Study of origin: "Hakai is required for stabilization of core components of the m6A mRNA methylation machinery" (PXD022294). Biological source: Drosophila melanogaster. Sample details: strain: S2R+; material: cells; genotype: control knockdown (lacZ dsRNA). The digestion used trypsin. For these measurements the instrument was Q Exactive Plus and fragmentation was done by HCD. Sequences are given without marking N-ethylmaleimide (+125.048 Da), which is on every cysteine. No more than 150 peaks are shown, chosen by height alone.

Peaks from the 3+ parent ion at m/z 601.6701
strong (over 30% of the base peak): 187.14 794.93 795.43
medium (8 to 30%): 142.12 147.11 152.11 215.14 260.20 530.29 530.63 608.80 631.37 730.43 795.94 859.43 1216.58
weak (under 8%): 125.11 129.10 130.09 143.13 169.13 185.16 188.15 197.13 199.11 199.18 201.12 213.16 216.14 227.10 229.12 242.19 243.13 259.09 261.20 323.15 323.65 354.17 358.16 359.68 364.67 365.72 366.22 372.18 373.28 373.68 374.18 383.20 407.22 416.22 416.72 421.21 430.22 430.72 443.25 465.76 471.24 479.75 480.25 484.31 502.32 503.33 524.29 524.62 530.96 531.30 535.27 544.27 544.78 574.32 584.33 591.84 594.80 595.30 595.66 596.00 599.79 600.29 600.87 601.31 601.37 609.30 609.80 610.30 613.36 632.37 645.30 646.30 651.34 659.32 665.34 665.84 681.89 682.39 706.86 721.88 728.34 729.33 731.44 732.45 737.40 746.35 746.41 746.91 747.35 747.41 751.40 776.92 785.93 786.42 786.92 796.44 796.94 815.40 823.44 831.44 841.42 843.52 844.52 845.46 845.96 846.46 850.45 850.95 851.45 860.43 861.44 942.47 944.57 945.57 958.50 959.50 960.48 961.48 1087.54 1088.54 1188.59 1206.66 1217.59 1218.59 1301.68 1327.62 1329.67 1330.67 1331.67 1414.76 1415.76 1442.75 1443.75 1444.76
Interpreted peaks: 129.10 -> y1-H2O, 130.09 -> y1-NH3, 147.11 -> y1, 185.16 -> internal LV-CO, 187.14 -> y3++, 197.13 -> b2-H2O, 199.11 -> internal TP, 201.12 -> internal VE-CO, 213.16 -> internal LV, 215.14 -> b2, 216.14 -> b2 isotope, 227.10 -> internal PE, 229.12 -> internal VE, 242.19 -> y2-H2O, 243.13 -> internal EI, 259.09 -> internal EE, 260.20 -> y2, 261.20 -> y2 isotope, 354.17 -> internal EEI-H2O, 358.16 -> internal VEE, 365.72 -> y6++, 366.22 -> y6++ isotope, 372.18 -> internal EEI, 373.28 -> y3, 383.20 -> internal PER, 421.21 -> b7-H2O++, 430.22 -> b7++, 430.72 -> b7++ isotope, 443.25 -> internal TLVE, 471.24 -> internal LVEE, 484.31 -> y4-H2O, 502.32 -> y4, 503.33 -> y4 isotope, 530.29 -> y13+++, 530.63 -> y13+++ isotope, 530.96 -> y13+++ 2nd isotope, 531.30 -> y13+++ 3rd isotope, 595.66 -> prec-H2O+++, 596.00 -> prec-H2O+++ isotope, 613.36 -> y5-H2O, 631.37 -> y5, 632.37 -> y5 isotope, 645.30 -> internal PERFD, 646.30 -> internal PERFD isotope, 651.34 -> b11++, 681.89 -> y11++, 682.39 -> y11++ isotope, 706.86 -> b12-H2O++, 730.43 -> y6, 731.44 -> y6 isotope, 732.45 -> y6 2nd isotope, 737.40 -> y12-H2O++, 746.35 -> internal PERFDT, 746.41 -> y12++, 746.91 -> y12++ isotope, 747.35 -> internal PERFDT isotope, 747.41 -> y12++ 2nd isotope, 785.93 -> y13-H2O++, 786.42 -> y13-NH3++, 786.92 -> y13-NH3++ isotope, 794.93 -> y13++, 795.43 -> y13++ isotope, 795.94 -> y13++ 2nd isotope, 796.44 -> y13++ 3rd isotope, 831.44 -> a7, 841.42 -> b7-H2O, 843.52 -> y7, 844.52 -> y7 isotope, 845.46 -> y14++, 845.96 -> y14++ isotope, 846.46 -> y14++ 2nd isotope, 859.43 -> b7, 860.43 -> b7 isotope, 861.44 -> b7 2nd isotope, 942.47 -> b8-H2O, 944.57 -> y8, 945.57 -> y8 isotope, 960.48 -> b8, 961.48 -> b8 isotope, 1206.66 -> y10, 1301.68 -> b11
Best hit: LTPERFDTLVEEIIK (99%)
Elemental formula: C82H135N19O26 | Mass error: +3.3 ppm | Bond coverage: 13 of 14 | Source protein: Eukaryotic translation initiation factor 4G1, isoform B (eIF4G1, A8DZ29) | Stretches of unproven order: F6-D7